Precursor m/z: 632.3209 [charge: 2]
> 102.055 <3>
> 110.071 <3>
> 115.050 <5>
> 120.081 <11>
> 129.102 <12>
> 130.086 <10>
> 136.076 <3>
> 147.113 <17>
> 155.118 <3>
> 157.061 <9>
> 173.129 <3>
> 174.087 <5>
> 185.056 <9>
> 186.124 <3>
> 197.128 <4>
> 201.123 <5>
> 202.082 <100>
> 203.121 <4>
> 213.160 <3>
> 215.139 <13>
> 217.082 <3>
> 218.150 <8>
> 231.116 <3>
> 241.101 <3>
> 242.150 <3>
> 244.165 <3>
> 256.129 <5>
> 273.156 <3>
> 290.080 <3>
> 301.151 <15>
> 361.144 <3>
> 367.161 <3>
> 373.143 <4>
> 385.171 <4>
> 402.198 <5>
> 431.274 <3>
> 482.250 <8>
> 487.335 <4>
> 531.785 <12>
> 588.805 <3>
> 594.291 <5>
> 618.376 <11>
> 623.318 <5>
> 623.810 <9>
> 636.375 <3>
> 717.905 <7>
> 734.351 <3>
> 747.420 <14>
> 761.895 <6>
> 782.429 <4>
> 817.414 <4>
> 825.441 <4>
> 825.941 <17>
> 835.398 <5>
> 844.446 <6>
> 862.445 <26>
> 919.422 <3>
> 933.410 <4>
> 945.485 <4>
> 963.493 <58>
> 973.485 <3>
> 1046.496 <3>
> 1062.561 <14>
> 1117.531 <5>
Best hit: SNVTDEMRIAK
Match confidence: 99%
Modifications: none
Molecular formula: C51H90N16O19S
Theoretical neutral mass: 1262.6289 Da
Error: -1.3 ppm
Share of listed intensity explained: 70%
Observed mass: 1262.627 Da
Peaks accounted for: 102.055: imm(E), 129.102: y1-H2O+, 130.086: y1-NH3+, 147.113: y1+, 174.087: a2+, 185.056: b2-NH3+, 201.123: y2-NH3+, 202.082: b2+, 217.082: int. TD, 218.150: y2+, 273.156: a3+, 301.151: b3+, 385.171: b4-NH3+, 402.198: b4+, 482.250: y8++, 487.335: y4+, 531.785: y9++, 588.805: y10++, 618.376: y5+, 623.318: precursor-H2O++, 623.810: precursor-NH3++, 747.420: y6+, 862.445: y7+, 933.410: b8+, 945.485: y8-H2O+, 963.493: y8+, 1046.496: b9+, 1062.561: y9+, 1117.531: b10+

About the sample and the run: This sample is of Homo sapiens origin. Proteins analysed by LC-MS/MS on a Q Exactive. The sample: method: Q Exactive, LC-MS/MS. Ion dissociation was performed by HCD.